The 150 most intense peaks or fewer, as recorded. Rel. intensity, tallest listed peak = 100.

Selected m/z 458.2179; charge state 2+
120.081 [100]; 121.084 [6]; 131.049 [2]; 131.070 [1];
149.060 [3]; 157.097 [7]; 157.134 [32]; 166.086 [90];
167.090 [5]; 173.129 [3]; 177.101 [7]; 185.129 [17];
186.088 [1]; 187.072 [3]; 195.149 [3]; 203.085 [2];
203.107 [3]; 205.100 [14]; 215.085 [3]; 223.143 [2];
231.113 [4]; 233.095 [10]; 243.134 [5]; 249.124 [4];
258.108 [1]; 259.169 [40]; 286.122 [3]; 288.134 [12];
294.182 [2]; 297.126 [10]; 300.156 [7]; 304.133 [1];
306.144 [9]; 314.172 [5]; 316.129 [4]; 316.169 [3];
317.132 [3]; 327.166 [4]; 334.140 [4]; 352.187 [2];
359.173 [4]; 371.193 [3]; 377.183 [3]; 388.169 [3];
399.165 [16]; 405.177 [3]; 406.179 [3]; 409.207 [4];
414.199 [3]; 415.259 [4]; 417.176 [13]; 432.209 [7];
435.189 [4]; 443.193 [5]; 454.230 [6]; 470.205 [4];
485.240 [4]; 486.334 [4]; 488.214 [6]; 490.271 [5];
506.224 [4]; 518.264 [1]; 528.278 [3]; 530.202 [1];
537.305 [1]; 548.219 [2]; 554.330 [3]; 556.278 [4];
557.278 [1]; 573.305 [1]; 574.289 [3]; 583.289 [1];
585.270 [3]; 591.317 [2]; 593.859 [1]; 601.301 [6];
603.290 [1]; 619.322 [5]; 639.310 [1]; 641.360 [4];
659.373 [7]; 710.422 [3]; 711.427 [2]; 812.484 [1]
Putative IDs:
1. ALEGFTMF, 0.95
Calculated monoisotopic mass: 914.4208 Da; Precursor mass error: +0.5 ppm; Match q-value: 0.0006; Peptide ends: one end was not made by the enzyme; Residues the ladder does not order: A1-L2
Identified fragments: [(166.086, "y1"), (297.126, "y2"), (185.129, "b2"), (314.172, "b3"), (371.193, "b4"), (518.264, "b5"), (601.301, "b6-H2O"), (157.134, "a2"), (187.072, "internal EG"), (205.100, "internal TM-CO"), (215.085, "internal TM-H2O"), (231.113, "internal FT-H2O"), (233.095, "internal TM"), (243.134, "internal LE"), (249.124, "internal FT"), (288.134, "internal GFT-H2O"), (300.156, "internal LEG"), (306.144, "internal GFT"), (316.129, "internal EGF-H2O"), (334.140, "internal EGF"), (435.189, "internal EGFT"), (120.081, "immonium F"), (121.084, "immonium F isotope"), (167.090, "y1 isotope")]

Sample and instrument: The protease used was trypsin. Fragmentation was carried out by HCD, with Q Exactive as the instrument.